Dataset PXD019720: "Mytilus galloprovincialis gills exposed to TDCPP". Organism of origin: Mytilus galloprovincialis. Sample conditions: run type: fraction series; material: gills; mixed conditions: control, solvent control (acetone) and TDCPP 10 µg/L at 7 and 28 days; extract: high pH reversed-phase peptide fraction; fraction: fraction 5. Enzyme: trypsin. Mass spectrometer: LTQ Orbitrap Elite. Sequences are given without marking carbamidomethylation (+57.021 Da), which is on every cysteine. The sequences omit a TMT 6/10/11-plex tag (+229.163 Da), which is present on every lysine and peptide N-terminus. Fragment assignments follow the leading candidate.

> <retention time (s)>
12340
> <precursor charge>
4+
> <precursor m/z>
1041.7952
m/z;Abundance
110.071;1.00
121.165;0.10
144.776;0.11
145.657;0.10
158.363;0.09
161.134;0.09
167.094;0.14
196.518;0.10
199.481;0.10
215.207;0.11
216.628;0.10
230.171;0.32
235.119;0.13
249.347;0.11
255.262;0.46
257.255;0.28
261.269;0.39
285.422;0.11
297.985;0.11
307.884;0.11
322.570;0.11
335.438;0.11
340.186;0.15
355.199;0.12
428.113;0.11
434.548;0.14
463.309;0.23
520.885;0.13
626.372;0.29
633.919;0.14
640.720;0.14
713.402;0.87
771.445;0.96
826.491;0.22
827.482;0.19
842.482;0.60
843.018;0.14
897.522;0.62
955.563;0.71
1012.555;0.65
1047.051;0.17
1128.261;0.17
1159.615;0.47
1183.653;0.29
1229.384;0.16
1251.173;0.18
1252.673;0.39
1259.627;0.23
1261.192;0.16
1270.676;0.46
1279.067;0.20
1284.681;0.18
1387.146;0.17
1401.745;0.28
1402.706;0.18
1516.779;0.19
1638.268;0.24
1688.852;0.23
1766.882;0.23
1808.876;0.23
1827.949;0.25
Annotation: 463.309 y2 +SK | 626.372 y3 +Y | 713.402 y4 +S | 826.491 y5 +I | 897.522 y6 +A | 1012.555 y7 +D | 1159.615 y8 +F | 1401.745 y10 +EI | 1516.779 y11 +D | 771.445 b5 | 842.482 b6 +A | 955.563 b7 +L | 1183.653 b9 +NN | 1270.676 b10 +S | 1688.852 y29-NH3++ | 1252.673 b10-H2O | 235.119 internal-HP | 340.186 internal-PIE | 110.071 immonium H | 230.171 whole tag
Top hit: ALELDALNNSHPIEVPVGHPSEVDEIFDAISYSK [high]
Chemical formula: C181[13C]8H293N43[15N]2O60
Precursor error: +1.2 ppm
Matched intensity: 58%
Bonds covered: 14 of 33
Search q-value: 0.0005
Residues whose order the peaks leave open: A1-D5, H11-V23, E25-I26, S33-K34